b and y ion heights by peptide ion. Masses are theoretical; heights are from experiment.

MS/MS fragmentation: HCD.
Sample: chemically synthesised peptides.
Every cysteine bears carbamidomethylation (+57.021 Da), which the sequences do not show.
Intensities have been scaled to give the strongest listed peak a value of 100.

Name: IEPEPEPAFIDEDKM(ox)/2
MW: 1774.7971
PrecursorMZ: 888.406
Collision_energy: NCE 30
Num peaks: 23
166.05 15 y1
243.13 52 b2
294.15 21 y2
340.19 7 b3
409.18 17 y3
469.23 10 b4
538.22 15 y4
541.25 59 y9++
605.77 2 y10++
653.24 39 y5
654.29 100 y11++
695.32 2 b6
718.82 4 y12++
766.33 26 y6
767.34 71 y13++
863.41 3 b8
913.40 23 y7
984.43 7 y8
1081.49 100 y9
1210.53 5 y10
1307.58 84 y11
1436.62 3 y12
1533.68 14 y13

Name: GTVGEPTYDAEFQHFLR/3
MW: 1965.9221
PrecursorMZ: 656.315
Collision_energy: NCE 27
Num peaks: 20
159.08 5 b2
175.12 2 y1
315.17 2 b4
435.27 2 y3
444.21 2 b5
524.27 2 y8++
572.33 4 y4
581.79 2 y9++
663.32 8 y10++
700.39 4 y5
713.84 6 y11++
762.37 100 y12++
826.89 2 y13++
847.46 6 y6
855.40 37 y14++
904.93 12 y15++
976.50 2 y7
1047.54 5 y8
1162.56 7 y9
1325.63 4 y10

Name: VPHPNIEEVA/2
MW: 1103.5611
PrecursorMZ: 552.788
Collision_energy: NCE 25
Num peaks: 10
189.12 12 y2
318.17 1 y3
334.19 2 b3
394.21 6 b7++
458.73 44 b8++
508.26 11 b9++
658.37 5 b6
787.41 11 b7
916.45 100 b8
1015.52 10 b9

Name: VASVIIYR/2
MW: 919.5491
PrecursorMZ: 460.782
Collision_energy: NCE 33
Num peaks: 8
171.11 38 b2
175.12 56 y1
258.14 10 b3
338.18 13 y2
451.27 34 y3
564.35 60 y4
663.42 14 y5
750.45 100 y6

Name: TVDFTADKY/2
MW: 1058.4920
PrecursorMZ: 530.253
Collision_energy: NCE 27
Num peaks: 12
182.08 4 y1
201.12 33 b2
310.18 7 y2
316.15 13 b3
425.20 5 y3
463.22 1 b4
496.24 7 y4
564.27 1 b5
597.29 14 y5
744.36 16 y6
859.38 100 y7
958.45 4 y8

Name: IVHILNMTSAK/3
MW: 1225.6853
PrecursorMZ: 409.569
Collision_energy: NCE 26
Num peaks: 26
147.11 24 y1
153.09 2 y3++
203.62 5 y4++
213.16 4 b2
218.15 18 y2
232.15 2 b4++
269.14 7 y5++
288.70 2 b5++
305.18 61 y3
326.16 1 y6++
345.72 14 b6++
350.22 73 b3
406.23 100 y4
411.24 2 b7++
439.24 2 y8++
461.76 1 b8++
463.30 44 b4
507.77 20 y9++
537.27 39 y5
557.31 24 y10++
576.39 25 b5
651.31 31 y6
690.43 46 b6
764.40 11 y7
821.47 8 b7
877.48 13 y8

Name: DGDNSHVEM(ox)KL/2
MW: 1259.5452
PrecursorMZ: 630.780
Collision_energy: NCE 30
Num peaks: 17
173.06 14 b2
260.20 78 y2
288.08 29 b3
402.13 12 b4
407.23 56 y3
487.24 41 y8++
489.16 19 b5
536.27 32 y4
565.23 81 b10++
573.27 91 y10++
626.22 47 b6
635.34 36 y5
725.28 59 b7
772.40 40 y6
854.33 100 b8
859.43 26 y7
1001.36 83 b9

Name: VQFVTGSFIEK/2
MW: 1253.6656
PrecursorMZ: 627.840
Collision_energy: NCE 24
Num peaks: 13
228.13 60 b2
276.16 2 y2
375.20 21 b3
474.27 6 b4
514.28 2 y9++
536.31 1 y4
575.32 2 b5
578.31 6 y10++
623.34 2 y5
680.36 14 y6
781.41 34 y7
880.48 27 y8
1027.55 100 y9

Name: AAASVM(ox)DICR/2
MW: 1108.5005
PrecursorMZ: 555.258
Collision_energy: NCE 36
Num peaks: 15
143.08 96 b2
175.12 22 y1
214.12 23 b3
301.15 10 b4
335.15 26 y2
355.65 16 y5++
405.19 16 y6++
448.23 53 y3
448.70 3 y7++
563.26 68 y4
710.30 100 y5
809.36 28 y6
896.40 45 y7
967.43 25 y8
1038.47 2 y9

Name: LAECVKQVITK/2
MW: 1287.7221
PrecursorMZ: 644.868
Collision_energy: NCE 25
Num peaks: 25
147.11 29 y1
185.13 25 b2
248.16 79 y2
314.17 12 b3
361.24 20 y3
415.22 3 b7++
460.31 8 y4
464.75 1 b8++
474.20 12 b4
488.29 38 y8++
521.29 2 b9++
552.81 100 y9++
571.82 7 b10++
573.27 16 b5
588.33 72 y10++
701.37 3 b6
716.47 38 y6
815.53 21 y7
829.42 13 b7
928.49 35 b8
975.57 26 y8
1041.58 49 b9
1104.61 24 y9
1142.62 14 b10
1175.65 3 y10

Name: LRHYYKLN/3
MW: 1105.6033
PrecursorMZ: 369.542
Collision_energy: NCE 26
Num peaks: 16
133.06 53 y1
204.13 38 b3++
246.14 10 y2
270.19 41 b2
285.66 10 b4++
350.69 14 y5++
367.19 17 b5++
374.24 27 y3
407.25 100 b3
431.24 32 b6++
487.78 39 b7++
537.30 48 y4
570.31 26 b4
700.37 15 y5
733.38 53 b5
861.47 15 b6

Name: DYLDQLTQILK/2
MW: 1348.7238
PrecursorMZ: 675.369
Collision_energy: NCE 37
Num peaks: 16
147.11 30 y1
260.20 33 y2
279.10 100 b2
373.28 24 y3
392.18 14 b3
501.34 19 y4
507.21 5 b4
602.39 49 y5
635.27 2 b5
715.47 29 y6
748.35 3 b6
843.53 22 y7
849.40 1 b7
958.56 58 y8
977.46 1 b8
1071.64 22 y9

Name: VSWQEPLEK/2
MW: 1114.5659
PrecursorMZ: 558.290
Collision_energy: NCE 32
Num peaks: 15
147.11 15 y1
187.11 26 b2
276.16 17 y2
372.20 2 y6++
373.19 1 b3
389.24 5 y3
465.24 22 y7++
486.29 100 y4
501.25 2 b4
508.76 3 y8++
615.33 42 y5
630.29 2 b5
743.39 57 y6
929.47 44 y7
1016.50 49 y8

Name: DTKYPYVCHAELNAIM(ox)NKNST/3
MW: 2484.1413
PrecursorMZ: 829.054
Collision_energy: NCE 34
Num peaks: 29
120.07 4 y1
173.09 2 b3++
207.10 5 y2
217.08 15 b2
282.14 3 y5++
321.14 5 y3
345.18 31 b3
449.24 24 y4
508.24 100 b4
563.28 20 y5
582.76 8 b9++
605.29 4 b5
618.28 5 b10++
682.80 8 b11++
710.31 23 y6
739.34 7 b12++
768.36 6 b6
796.36 11 b13++
809.87 4 y14++
823.40 9 y7
831.88 8 b14++
867.42 6 b7
894.43 6 y8
940.94 4 y16++
989.46 12 y17++
1008.48 7 y9
1027.46 5 b8
1121.56 4 y10
1250.60 3 y11